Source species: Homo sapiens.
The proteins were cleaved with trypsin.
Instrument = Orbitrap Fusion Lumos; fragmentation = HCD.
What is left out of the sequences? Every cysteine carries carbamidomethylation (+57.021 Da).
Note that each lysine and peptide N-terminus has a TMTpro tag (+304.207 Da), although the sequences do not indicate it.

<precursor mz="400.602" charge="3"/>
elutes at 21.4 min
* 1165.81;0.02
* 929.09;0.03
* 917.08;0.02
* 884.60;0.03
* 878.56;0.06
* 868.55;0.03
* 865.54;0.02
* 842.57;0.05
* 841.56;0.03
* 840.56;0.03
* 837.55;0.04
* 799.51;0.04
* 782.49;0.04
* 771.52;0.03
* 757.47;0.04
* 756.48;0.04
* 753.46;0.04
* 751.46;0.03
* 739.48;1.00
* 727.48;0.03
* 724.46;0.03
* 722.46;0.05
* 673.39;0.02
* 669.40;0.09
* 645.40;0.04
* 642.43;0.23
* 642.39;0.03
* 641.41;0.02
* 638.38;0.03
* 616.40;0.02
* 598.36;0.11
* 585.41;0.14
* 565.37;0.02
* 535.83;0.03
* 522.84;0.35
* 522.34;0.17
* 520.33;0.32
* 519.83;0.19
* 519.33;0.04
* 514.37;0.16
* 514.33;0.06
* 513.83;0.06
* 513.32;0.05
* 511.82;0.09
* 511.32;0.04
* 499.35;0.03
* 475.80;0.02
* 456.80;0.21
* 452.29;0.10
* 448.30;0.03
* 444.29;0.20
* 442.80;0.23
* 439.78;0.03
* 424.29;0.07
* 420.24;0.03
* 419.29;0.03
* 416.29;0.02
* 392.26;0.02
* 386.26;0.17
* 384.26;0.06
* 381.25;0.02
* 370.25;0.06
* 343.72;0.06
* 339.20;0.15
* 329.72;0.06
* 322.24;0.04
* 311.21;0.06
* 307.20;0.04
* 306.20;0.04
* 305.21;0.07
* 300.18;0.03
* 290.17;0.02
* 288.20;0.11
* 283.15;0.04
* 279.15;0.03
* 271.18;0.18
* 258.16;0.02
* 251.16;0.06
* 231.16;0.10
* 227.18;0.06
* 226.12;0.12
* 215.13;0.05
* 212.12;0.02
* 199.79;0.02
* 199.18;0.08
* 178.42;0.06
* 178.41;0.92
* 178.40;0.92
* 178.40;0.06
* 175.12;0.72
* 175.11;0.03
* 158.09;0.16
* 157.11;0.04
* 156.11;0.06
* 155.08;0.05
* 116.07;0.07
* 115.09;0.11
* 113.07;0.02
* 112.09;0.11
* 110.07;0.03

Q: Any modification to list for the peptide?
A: No reportable modification.

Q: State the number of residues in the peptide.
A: The peptide has 8 residues.

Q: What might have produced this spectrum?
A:
1. RPGALLLR, probability 99%

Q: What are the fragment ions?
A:
  739.48 y7
  175.12 y1
  642.43 y6
  456.80 b6^2
  271.18 y2-NH3
  514.37 y4
  158.09 y1-NH3
  339.20 internal PGAL
  585.41 y5
  226.12 internal PGA
  598.36 b3-NH3
  288.20 y2
  112.09 Imm-R-NH3
  231.16 b1^2
  452.29 internal PGALL
  669.40 b4-NH3
  305.21 cleaved tag
  370.25 y7^2
  343.72 b4^2
  384.26 y3-NH3
  722.46 y7-NH3
  799.51 b5
  782.49 b5-NH3
  157.11 y1-H2O
  771.52 a5
  565.37 internal PGALLL

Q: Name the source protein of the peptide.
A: Tapasin (TAPBP, O15533), residues 41 to 48.

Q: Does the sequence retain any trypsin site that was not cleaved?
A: No missed sites.

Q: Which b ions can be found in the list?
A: b1, b4, b5 and b6.